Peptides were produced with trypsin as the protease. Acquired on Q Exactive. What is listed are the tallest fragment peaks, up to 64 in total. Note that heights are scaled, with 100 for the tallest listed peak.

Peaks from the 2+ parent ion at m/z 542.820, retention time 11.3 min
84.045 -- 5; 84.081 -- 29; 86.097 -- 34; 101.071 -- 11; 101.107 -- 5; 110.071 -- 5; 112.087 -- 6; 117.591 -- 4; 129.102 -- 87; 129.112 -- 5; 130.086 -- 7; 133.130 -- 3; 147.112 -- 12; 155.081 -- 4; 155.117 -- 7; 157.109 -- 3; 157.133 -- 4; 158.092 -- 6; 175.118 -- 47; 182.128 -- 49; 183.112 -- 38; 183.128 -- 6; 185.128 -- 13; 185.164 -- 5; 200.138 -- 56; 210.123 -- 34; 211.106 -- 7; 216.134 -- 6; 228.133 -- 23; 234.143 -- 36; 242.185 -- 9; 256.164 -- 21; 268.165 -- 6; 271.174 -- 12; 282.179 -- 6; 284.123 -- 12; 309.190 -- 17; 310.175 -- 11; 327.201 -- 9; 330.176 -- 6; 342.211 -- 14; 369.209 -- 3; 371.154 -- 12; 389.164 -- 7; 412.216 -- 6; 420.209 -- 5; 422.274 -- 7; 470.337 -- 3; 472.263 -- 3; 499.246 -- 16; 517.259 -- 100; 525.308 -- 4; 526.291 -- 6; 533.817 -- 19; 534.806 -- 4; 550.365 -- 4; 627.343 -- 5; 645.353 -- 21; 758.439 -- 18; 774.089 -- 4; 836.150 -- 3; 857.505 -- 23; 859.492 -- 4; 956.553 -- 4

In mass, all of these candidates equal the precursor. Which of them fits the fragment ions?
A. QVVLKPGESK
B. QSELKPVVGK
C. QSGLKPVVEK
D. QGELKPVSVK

A: QVVLKPGESK. Tally of matched b and y ions: 9 for A, 1 for B, 1 for C and 1 for D.

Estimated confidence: secure, 99%
Annotated peaks: 84.045 imm(E-H2O), 84.081 imm(K-NH3), 86.097 imm(L/I), 101.071 a1, 101.107 imm(K), 129.102 y1-H2O, 130.086 y1-NH3, 147.112 y1, 155.081 PG internal, 200.138 a2, 210.123 b2-H2O, 211.106 b2-NH3, 216.134 y2-H2O, 228.133 b2, 234.143 y2, 242.185 LK internal, 284.123 PGE internal, 309.190 b3-H2O, 310.175 b3-NH3, 327.201 b3, 371.154 PGES internal, 412.216 KPGE internal, 420.209 y4, 422.274 b4-H2O, 499.246 y5-H2O, 517.259 y5, 533.817 precursor-H2O(2+), 550.365 b5-H2O, 627.343 y6-H2O, 645.353 y6, 758.439 y7, 857.505 y8